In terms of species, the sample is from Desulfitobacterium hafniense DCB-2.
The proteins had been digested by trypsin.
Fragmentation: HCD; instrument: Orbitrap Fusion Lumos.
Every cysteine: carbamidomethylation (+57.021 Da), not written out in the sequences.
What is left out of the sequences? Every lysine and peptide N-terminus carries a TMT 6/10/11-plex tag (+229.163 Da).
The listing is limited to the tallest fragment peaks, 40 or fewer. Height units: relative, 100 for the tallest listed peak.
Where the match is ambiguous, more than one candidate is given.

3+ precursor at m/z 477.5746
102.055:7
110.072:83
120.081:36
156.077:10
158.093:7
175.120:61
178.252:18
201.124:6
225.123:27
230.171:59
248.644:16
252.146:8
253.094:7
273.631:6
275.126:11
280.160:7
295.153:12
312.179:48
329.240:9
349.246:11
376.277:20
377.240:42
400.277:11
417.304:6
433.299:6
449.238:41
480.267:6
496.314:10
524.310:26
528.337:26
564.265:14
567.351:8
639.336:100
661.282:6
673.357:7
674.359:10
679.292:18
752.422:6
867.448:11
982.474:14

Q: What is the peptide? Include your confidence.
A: FFDLDDHHR [0.99]

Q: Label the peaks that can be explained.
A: y(1) 175.120, y(2) 312.179, y(3) 449.238, y(3)++ 225.123, y(4) 564.265, y(5) 679.292, b(1) 377.240, b(2) 524.310, b(3) 639.336, b(4) 752.422, b(5) 867.448, b(6) 982.474, y(1)-NH3 158.093, y(2)-NH3 295.153, y(4)-H2O++ 273.631, y(5)-H2O 661.282, a(1) 349.246, a(2) 496.314, int(DH) 253.094, int(HH) 275.126, immonium H 110.072, immonium F 120.081, whole tag 230.171

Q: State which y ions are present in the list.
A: y1, y2, y3, y4 and y5.

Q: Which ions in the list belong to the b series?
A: b1, b2, b3, b4, b5 and b6.